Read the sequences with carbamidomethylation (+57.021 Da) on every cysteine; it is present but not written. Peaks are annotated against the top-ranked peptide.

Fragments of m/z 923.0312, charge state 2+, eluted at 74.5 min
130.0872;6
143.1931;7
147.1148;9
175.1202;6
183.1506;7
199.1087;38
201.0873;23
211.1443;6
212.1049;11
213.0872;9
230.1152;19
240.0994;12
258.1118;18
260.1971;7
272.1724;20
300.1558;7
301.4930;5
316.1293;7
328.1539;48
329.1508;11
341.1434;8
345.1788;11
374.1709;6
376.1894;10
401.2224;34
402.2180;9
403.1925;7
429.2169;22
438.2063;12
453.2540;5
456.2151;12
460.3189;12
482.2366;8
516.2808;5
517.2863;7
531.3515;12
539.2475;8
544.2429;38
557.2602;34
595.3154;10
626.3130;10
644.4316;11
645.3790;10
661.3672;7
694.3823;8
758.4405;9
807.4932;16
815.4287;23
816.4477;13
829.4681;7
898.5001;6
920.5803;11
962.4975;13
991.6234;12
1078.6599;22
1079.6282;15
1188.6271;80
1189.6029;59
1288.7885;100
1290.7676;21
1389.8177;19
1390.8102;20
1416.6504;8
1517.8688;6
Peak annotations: y(1) +K = 147.11, y(2) +I = 260.20, y(4) +SL = 460.32, y(5) +A = 531.35, y(6) +L = 644.43, y(7) +Y = 807.49, y(8) +L = 920.58, y(9) +A = 991.62, y(10) +S = 1078.66, y(12) +PL = 1288.79, y(13) +T = 1389.82, y(14) +Q = 1517.87, b(2) +[Formyl]-VA = 199.11, b(3) +E = 328.15, b(4) +Q = 456.22, b(5) +T = 557.26, y(1)-NH3 = 130.09, b(4)-H2O = 438.21, b(5)-H2O = 539.25, a(3) = 300.16, y(13)+i = 1390.81
Best candidate: [Formyl]-VAEQTPLSALYLASLIK
Est. probability: 0.85
Monoisotopic mass: 1844.0295 Da; Precursor error: +9.9 ppm; Matched intensity: 40%; Organism: Homo sapiens; Neutral mass: 1844.048 Da; Order not fixed by the main ion series: V1-A2, P6-L7, S14-L15

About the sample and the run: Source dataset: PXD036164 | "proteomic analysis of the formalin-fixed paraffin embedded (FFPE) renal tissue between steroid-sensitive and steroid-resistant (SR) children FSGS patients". The sample was taken from Homo sapiens. Conditions of this sample: material: kidney biopsy, formalin-fixed paraffin-embedded; clinical group: focal segmental glomerulosclerosis (children). Peptides were generated by digestion with trypsin. Note that the data were acquired on Q Exactive HF with HCD fragmentation.